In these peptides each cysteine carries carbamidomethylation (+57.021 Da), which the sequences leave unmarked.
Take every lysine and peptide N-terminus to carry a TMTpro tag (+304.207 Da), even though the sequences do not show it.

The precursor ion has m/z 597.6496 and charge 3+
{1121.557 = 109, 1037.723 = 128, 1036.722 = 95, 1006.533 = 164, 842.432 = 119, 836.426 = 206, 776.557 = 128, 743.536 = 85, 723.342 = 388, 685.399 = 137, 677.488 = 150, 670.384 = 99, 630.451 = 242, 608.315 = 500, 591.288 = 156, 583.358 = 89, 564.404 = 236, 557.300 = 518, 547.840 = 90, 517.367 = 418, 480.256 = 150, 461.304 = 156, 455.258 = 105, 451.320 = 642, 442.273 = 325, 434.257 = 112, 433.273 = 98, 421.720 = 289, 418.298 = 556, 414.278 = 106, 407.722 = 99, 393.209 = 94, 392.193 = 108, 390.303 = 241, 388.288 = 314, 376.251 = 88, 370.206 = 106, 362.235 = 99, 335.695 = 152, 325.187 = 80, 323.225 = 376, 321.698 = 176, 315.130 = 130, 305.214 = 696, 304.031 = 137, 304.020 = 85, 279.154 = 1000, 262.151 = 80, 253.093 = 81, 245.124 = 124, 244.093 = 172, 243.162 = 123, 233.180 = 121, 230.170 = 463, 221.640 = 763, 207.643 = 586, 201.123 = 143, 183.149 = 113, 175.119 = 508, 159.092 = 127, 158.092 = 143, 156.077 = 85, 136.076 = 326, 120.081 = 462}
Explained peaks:
m/z 175.119: y1 +R
m/z 262.151: y2 +S
m/z 480.256: y4 +AF
m/z 608.315: y5 +Q
m/z 723.342: y6 +D
m/z 836.426: y7 +I
m/z 1006.533: y9 +GL
m/z 1121.557: y10 +N[Deamidated]
m/z 442.273: b1 +H
m/z 221.640: b1²⁺
m/z 557.300: b2 +D
m/z 279.154: b2²⁺
m/z 670.384: b3 +L
m/z 335.695: b3²⁺
m/z 393.209: b4²⁺ +N[Deamidated]
m/z 842.432: b5 +G
m/z 421.720: b5²⁺
m/z 158.092: y1-NH3
m/z 245.124: y2-NH3
m/z 392.193: y3-NH3
m/z 591.288: y5-NH3
m/z 414.278: a1
m/z 244.093: internal DQ
m/z 315.130: internal DQA
m/z 120.081: F immonium
m/z 305.214: intact tag
Best match: HDLN[Deamidated]GLIDQAFSR - confident, 99%
Mods: deamidation on N4
Matched intensity: 50%
Cleavages seen: 11 of 12
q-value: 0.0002
Observed mass: 1789.927 Da
Order not shown by the fragments: A10-F11

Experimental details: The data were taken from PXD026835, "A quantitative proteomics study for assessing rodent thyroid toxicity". The sample was obtained from Rattus norvegicus. Male Wistar rats were fed the direct thyroid toxicant propylthiouracil or the indirect toxicant phenytoin at two doses for 2 or 4 weeks, or 4 weeks plus 2 weeks recovery, with vehicle-diet controls, to study thyroid toxicity by multi-omics. Liver and thyroid proteomes were measured in TMTpro 16-plex mixes, each combining treatment groups, controls and a pooled reference. The runs here are the two fractions of one liver TMT mix. Conditions of this sample: strain: Wistar (RjHan:WI), male; material: liver; fraction: 2. Digestion protease: trypsin. Recorded with HCD fragmentation (instrument: Q Exactive HF).